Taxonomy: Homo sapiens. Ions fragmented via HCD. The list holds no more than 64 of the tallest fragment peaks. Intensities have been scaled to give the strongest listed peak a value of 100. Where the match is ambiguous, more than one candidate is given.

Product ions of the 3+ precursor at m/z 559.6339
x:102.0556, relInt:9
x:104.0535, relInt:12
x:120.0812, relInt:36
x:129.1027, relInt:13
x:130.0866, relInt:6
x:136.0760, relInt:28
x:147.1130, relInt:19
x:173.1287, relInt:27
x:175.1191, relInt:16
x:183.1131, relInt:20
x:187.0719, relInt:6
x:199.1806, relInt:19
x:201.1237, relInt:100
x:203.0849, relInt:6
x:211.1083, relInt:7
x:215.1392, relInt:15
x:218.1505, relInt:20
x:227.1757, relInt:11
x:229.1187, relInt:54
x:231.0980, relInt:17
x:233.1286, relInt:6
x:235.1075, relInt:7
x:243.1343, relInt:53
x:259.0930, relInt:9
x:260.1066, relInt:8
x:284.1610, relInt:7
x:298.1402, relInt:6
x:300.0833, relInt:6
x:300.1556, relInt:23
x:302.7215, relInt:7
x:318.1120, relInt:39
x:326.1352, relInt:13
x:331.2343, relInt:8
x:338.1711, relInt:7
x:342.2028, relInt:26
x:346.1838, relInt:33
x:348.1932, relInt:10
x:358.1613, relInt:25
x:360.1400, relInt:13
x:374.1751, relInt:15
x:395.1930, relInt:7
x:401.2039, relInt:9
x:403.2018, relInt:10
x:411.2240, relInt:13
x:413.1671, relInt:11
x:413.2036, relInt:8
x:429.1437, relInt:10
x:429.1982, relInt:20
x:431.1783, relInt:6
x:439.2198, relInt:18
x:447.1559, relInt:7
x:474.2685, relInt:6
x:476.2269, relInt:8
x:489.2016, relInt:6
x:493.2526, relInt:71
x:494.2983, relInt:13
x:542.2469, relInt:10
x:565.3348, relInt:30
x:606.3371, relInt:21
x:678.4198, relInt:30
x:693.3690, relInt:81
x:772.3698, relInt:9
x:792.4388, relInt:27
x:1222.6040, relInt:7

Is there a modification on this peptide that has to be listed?
No, there is none to report.

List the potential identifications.
DLLLDDSLVSIFGNR, 0.99

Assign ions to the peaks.
175.12 -> y1 +R | 346.18 -> y3 +GN | 493.25 -> y4 +F | 606.34 -> y5 +I | 693.37 -> y6 +S | 792.44 -> y7 +V | 1222.60 -> y11 | 229.12 -> b2 +DL | 342.20 -> b3 +L | 772.37 -> b7 | 476.23 -> y4-NH3 | 211.11 -> b2-H2O | 201.12 -> a2 | 199.18 -> internal-LL-CO | 227.18 -> internal-LL | 348.19 -> internal-SIF | 431.18 -> internal-LDDS | 120.08 -> imm(F)

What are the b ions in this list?
b2, b3 and b7.

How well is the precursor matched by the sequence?
Compared with the calculated m/z (559.6333), the error amounts to +1.1 ppm.

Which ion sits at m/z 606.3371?
Identity of m/z 606.3371: y5 - the last 5 residues (IFGNR), charge 1+.

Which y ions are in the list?
y1, y3, y4, y5, y6, y7 and y11.